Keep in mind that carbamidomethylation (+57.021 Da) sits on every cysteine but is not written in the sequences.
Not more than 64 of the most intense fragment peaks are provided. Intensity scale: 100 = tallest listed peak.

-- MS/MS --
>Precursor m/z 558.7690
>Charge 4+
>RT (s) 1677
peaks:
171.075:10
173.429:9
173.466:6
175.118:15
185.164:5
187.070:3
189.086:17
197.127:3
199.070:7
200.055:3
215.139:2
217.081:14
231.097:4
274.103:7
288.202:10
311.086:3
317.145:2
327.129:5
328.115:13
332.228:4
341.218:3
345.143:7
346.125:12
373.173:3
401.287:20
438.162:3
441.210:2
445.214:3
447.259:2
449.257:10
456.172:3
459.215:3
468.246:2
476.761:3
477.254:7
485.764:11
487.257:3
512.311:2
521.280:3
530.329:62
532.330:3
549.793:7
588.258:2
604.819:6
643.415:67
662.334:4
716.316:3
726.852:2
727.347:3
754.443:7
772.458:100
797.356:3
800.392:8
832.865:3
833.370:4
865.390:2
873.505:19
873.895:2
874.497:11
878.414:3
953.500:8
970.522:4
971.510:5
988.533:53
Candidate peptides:
  SGEVLM(ox)FEN(deam)TRFEDLDGKK 90%
Chemical formula: C96H150N24O35S
Calculated monoisotopic mass: 2231.0416 Da
Error: +2.4 ppm
Explained intensity: 7%
Cleavages seen: 9 of 18
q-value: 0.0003
Source protein: Phosphoglycerate kinase (pgk, Q8RFN7)
Protein's organism: Fusobacterium nucleatum
Neutral mass: 2231.047 Da
Residues whose order the peaks leave open: S1-E3, T10-L15, G17-K19
Marked peaks: 274.103 b3+, 332.228 y3+, 373.173 b4+, 447.259 y4+, 468.246 b5-H2O+, 604.819 y10++, 662.334 y11++, 726.852 y12++, 727.347 y12++ 13C, 800.392 y13++, 865.390 y14-NH3++, 873.895 y14++

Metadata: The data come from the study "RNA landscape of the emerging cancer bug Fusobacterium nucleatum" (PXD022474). Derived from Fusobacterium nucleatum subsp. nucleatum ATCC 23726. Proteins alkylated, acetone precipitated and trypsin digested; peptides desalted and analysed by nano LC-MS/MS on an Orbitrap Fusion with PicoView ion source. Experimental condition: strain: ATCC 23726. Protease used: trypsin. Instrument = Orbitrap Fusion; fragmentation = HCD.